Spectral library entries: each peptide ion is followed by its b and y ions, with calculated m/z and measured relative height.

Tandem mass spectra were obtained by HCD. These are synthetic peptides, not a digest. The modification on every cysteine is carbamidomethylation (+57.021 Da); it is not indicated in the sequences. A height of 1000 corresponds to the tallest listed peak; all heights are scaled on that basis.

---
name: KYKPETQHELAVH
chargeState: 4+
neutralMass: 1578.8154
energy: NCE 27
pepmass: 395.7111
mz: [156.077,220.137,255.145,284.658,292.166,326.182,338.179,353.188,374.205,381.193,387.528,417.217,418.887,420.261,430.226,438.235,439.266,442.566,467.741,484.581,506.764,532.262,568.309,571.285,580.788,627.828,644.836,663.346,705.368,934.474]
intensity: [1000,30,240,20,210,350,80,70,40,150,110,10,50,10,120,30,380,20,130,320,130,50,170,70,720,30,10,70,40,20]
ion: ["y1","y4++","y2","y5++","b2","y3","b8+++","y6++","b6++","b9+++","y10+++","y7++","b10+++","b3","y11+++","b7++","y4","b11+++","y8++","y12+++","b8++","y9++","y5","b9++","y10++","b10++","y11++","b11++","y6","y8"]

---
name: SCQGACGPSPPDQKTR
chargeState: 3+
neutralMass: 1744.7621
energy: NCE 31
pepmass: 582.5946
mz: [175.119,248.070,276.167,372.704,376.129,404.262,421.230,433.150,464.746,504.187,513.272,532.320,541.783,621.798,647.347,657.317,664.218,685.828,721.239,744.400,749.857,829.872,841.453,905.324,928.485,1025.537,1082.559,1242.590]
intensity: [50,520,60,90,90,50,1000,60,30,50,150,230,380,460,70,180,20,960,40,440,640,20,830,10,140,200,170,20]
ion: ["y1","b2","y2","y6++","b3","y3","y7++","b4","y8++","b5","y9++","y4","y10++","y11++","y5","y12++","b6","y13++","b7","y6","y14++","y15++","y7","b9","y8","y9","y10","y11"]

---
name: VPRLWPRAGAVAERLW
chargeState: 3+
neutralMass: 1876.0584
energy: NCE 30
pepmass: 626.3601
mz: [197.128,205.097,318.181,353.230,453.277,474.282,488.796,602.359,603.325,613.344,637.878,652.393,674.362,702.399,706.383,762.925,773.430,889.502,901.489,972.526]
intensity: [110,1000,200,130,570,200,130,230,140,210,260,250,400,550,280,560,300,120,200,320]
ion: ["b2","y1","y2","b3","b7++","y3","b8++","b11++","y4","y11++","b12++","b5","y5","b13++","y12++","y13++","y6","y15++","y8","y9"]

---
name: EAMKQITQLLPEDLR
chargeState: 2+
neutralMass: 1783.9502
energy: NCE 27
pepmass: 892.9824
mz: [175.119,201.087,288.203,332.127,403.230,460.222,532.273,588.281,629.325,701.365,727.422,742.409,792.943,802.413,828.461,855.493,930.471,983.552,1043.555,1084.600,1156.639,1197.684,1325.742,1453.837,1497.762]
intensity: [70,70,600,70,40,80,10,190,1000,220,210,350,130,80,50,200,70,160,110,500,290,310,280,20,100]
ion: ["y1","b2","y2","b3","y3","b4","y4","b5","y5","b6","y12++","y6","y13++","b7","y14++","y7","b8","y8","b9","y9","b10","y10","y11","y12","b13"]

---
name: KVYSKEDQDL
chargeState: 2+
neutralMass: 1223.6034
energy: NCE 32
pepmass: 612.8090
mz: [132.102,228.171,247.129,391.234,425.719,478.266,489.748,547.262,747.352,834.384,850.430,978.489,997.447,1096.516]
intensity: [93,130,111,111,74,93,56,296,204,315,167,111,1000,315]
ion: ["y1","b2","y2","b3","b7++","b4","b8++","b9++","y6","y7","b7","b8","y8","y9"]

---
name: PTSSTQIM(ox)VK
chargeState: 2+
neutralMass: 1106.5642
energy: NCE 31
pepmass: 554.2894
mz: [147.113,199.108,246.181,286.140,373.172,393.217,474.219,505.763,506.301,602.278,634.359,715.362,735.407,822.439,862.398,909.471,1010.519]
intensity: [90,510,80,40,20,210,30,30,150,70,90,50,150,290,20,1000,650]
ion: ["y1","b2","y2","b3","b4","y3","b5","y9++","y4","b6","y5","b7","y6","y7","b8","y8","y9"]

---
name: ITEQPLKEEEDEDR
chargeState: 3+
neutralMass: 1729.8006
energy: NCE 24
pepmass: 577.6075
mz: [175.119,215.139,290.146,344.182,419.188,470.261,472.240,525.223,534.215,534.782,581.765,599.304,630.291,663.258,682.377,694.320,758.842,792.301,809.366,921.343,1049.438,1259.575]
intensity: [40,330,40,30,50,10,90,90,70,30,30,10,960,70,20,160,930,40,1000,50,20,30]
ion: ["y1","b2","y2","b3","y3","b8++","b4","y8++","y4","b9++","y9++","b10++","y10++","y5","b6","y11++","y12++","y6","y13++","y7","y8","y10"]

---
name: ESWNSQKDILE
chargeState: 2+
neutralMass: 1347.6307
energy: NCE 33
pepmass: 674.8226
mz: [148.060,217.082,261.145,374.229,403.161,488.212,604.236,617.350,732.295,745.409,832.441,860.390,946.484,975.417,1088.501,1132.563,1201.585]
intensity: [960,100,1000,10,40,150,60,160,30,50,150,30,120,720,460,30,20]
ion: ["y1","b2","y2","y3","b3","b8++","b5","y5","b6","y6","y7","b7","y8","b8","b9","y9","b10"]

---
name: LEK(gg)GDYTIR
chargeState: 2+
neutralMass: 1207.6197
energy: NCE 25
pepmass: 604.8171
mz: [175.119,243.134,288.203,389.251,483.754,485.272,548.275,552.314,657.320,667.341,724.362,820.384,966.500,1034.515,1095.543]
intensity: [150,220,30,80,1000,410,370,170,50,60,830,40,620,50,70]
ion: ["y1","b2","y2","y3","y7++","b3","y8++","y4","b5","y5","y6","b6","y7","b8","y8"]

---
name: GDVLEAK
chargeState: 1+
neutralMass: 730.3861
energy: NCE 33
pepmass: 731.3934
mz: [147.113,173.056,218.150,272.124,347.193,385.208,460.277,514.251,559.345,585.288,674.372]
intensity: [160,20,580,1000,370,300,290,210,280,70,10]
ion: ["y1","b2","y2","b3","y3","b4","y4","b5","y5","b6","y6"]

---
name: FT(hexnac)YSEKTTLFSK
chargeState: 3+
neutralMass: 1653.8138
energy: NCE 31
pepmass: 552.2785
mz: [147.113,234.145,381.213,494.297,520.785,595.345,602.316,696.393,824.488,953.530,1040.562,1203.626]
intensity: [290,530,280,60,210,60,1000,230,190,170,510,570]
ion: ["y1","y2","y3","y4","y9++","y5","y10++","y6","y7","y8","y9","y10"]

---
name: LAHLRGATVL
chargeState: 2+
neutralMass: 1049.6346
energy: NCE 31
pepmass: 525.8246
mz: [132.102,185.128,231.170,322.187,332.218,360.219,410.743,433.764,435.271,460.277,469.283,591.373,616.378,719.431,729.462,820.479,866.521,919.547,937.558]
intensity: [240,90,160,230,10,100,800,1000,20,460,260,50,140,110,300,450,220,240,80]
ion: ["y1","b2","y2","b3","y3","b7++","b8++","y8++","b4","y5","y9++","b5","y6","b7","y7","b8","y8","b9","y9"]

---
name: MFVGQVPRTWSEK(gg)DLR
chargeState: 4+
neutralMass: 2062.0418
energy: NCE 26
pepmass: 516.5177
mz: [175.119,279.116,288.203,323.188,378.185,387.709,403.230,431.225,543.622,562.629,595.652,644.674,662.333,701.365,750.900,774.410,814.929,843.440,861.442,892.974]
intensity: [30,290,200,30,30,10,60,20,60,150,400,200,10,850,340,30,180,1000,40,60]
ion: ["y1","b2","y2","y4++","b3","y5++","y3","y6++","y12+++","y13+++","y14+++","y15+++","b6","y10++","y11++","y5","y12++","y13++","y6","y14++"]